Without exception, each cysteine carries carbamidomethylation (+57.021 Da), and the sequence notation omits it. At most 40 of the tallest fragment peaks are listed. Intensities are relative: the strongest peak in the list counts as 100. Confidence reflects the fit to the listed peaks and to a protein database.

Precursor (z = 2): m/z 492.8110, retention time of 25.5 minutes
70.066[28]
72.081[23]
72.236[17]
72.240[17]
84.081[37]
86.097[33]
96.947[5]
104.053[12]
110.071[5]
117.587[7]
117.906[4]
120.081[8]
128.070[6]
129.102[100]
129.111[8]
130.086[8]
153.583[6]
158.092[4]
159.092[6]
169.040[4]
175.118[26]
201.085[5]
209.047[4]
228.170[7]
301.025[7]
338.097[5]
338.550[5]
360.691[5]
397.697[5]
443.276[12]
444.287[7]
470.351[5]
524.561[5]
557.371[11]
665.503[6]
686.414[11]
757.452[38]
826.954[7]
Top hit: VKAELGVIR
P(correct): 99%
Not ruled out: none
Elemental formula: C44H81N13O12
Monoisotopic mass: 983.6128 Da
Precursor mass error: -5.4 ppm
Share of listed intensity explained: 41%
Bond coverage: 6 of 8
Protein: J domain-containing protein (NITMOv2_1030, A0A0K2G918)
Position in protein: 112-120
Precursor neutral mass: 983.607 Da
Order not fixed by the main ion series: G6-I8
Marked peaks: 175.118 y1, 444.287 y4, 557.371 y5, 686.414 y6, 757.452 y7, 443.276 y8²⁺, 228.170 b2, 158.092 y1-NH3, 72.081 V immonium, 84.081 K-NH3 immonium, 86.097 L/I immonium

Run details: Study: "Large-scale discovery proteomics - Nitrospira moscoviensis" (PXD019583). Species sampled: Nitrospira moscoviensis. Cleavage enzyme: trypsin. For these measurements the instrument was Q Exactive.